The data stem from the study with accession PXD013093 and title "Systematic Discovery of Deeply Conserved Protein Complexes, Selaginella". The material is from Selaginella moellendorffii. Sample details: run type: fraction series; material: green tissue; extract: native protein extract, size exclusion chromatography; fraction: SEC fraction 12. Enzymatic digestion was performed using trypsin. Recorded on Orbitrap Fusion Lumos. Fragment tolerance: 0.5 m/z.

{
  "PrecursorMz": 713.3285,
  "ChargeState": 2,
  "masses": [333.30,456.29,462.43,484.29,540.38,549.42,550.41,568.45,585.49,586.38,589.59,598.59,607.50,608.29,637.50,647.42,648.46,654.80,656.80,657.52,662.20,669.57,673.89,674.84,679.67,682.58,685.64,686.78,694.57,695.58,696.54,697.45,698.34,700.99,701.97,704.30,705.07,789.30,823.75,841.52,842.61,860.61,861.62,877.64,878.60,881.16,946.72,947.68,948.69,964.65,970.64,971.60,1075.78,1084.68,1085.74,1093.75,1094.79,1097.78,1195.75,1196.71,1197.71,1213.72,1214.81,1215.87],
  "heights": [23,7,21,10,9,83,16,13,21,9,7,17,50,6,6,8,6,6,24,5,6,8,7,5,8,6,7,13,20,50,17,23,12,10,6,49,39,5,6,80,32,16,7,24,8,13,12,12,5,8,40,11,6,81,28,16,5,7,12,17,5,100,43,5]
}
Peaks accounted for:
  333.30 y3 +SAR
  462.43 y4 +E
  549.42 y5 +S
  841.52 y7 +EY
  970.64 y8 +E
  1084.68 y9 +N
  1213.72 y10 +E
  607.50 y10^2
  585.49 b5
  877.64 b7 +EY
  964.65 b8 +S
  1093.75 b9 +E
  694.57 y6-H2O
  1195.75 y10-H2O
  1196.71 y10-NH3
  598.59 y10-H2O^2
  568.45 b5-NH3
  697.45 b6-NH3
  860.61 b7-NH3
  1075.78 b9-H2O
  704.30 precursor-H2O^2
  550.41 y5 iso1
  586.38 b5 iso1
  698.34 b6-NH3 iso1
  842.61 y7 iso1
  861.62 b7-NH3 iso1
  878.60 b7 iso1
  971.60 y8 iso1
  1085.74 y9 iso1
  1094.79 b9 iso1
  1197.71 y10-NH3 iso1
  1214.81 y10 iso1
Shortlist:
* LVENEEYSESAR | 99%
PTMs: none
Formula: C59H92N16O25
Calculated mass: 1424.6420 Da
Precursor error: +0.3 ppm
Matched intensity: 73%
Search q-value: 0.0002